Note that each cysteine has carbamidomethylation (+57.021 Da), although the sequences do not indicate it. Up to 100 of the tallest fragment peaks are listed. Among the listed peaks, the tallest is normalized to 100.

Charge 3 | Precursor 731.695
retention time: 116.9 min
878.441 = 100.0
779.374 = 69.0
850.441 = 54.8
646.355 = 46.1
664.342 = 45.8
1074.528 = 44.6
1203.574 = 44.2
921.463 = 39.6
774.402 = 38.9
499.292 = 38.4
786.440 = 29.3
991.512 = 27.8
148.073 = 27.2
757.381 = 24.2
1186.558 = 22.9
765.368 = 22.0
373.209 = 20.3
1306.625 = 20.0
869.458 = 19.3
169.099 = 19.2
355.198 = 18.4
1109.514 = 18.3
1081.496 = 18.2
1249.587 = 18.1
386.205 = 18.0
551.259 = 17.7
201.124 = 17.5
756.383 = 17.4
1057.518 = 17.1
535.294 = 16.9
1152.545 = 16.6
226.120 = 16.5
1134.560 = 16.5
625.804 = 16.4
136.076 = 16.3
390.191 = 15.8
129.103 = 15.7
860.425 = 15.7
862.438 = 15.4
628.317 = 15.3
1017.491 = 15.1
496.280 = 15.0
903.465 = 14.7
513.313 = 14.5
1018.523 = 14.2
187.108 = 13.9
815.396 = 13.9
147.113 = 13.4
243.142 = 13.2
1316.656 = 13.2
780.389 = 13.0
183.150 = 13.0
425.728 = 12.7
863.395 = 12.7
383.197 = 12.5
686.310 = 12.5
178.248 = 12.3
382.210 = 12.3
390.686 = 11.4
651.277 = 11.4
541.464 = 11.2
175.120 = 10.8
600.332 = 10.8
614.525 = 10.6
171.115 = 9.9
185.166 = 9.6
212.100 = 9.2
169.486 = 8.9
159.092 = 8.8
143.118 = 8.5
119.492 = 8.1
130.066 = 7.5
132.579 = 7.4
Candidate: QTGIICTIGPACASVEM(ox)LQK [confident]
Modified residues: oxidation on M17
Elemental formula: C91H157N25O31S3
Theoretical neutral mass: 2192.0639 Da
Matched intensity: 33%
Backbone bonds with an ion: 12 of 19
Organism: Caenorhabditis elegans
Peak assignments: 129.103 (y1-H2O) | 147.113 (y1) | 212.100 (b2-H2O) | 226.120 (GPA internal) | 373.209 (y6-H2O^2+) | 382.210 (y6^2+) | 383.197 (b4-NH3) | 425.728 (y7^2+) | 496.280 (b5-NH3) | 513.313 (b5) | 535.294 (y4) | 664.342 (y5) | 756.383 (b7-H2O) | 774.402 (b7) | 786.440 (y7-CH4SO) | 850.441 (y7) | 869.458 (b8-H2O) | 903.465 (y8-H2O) | 921.463 (y8) | 1081.496 (y9) | 1152.545 (y10) | 1249.587 (y11) | 1306.625 (y12)

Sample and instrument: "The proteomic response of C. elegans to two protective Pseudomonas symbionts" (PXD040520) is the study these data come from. Material from Caenorhabditis elegans was analysed. Conditions of this sample: material: whole body; genotype: wild type; treatment: Pseudomonas lurida MYb11; time: 12 h post L4 (young adult); medium: peptone-free medium plates. Protein digestion was performed with trypsin. Mass spectrometer Orbitrap Fusion Lumos, fragmentation HCD.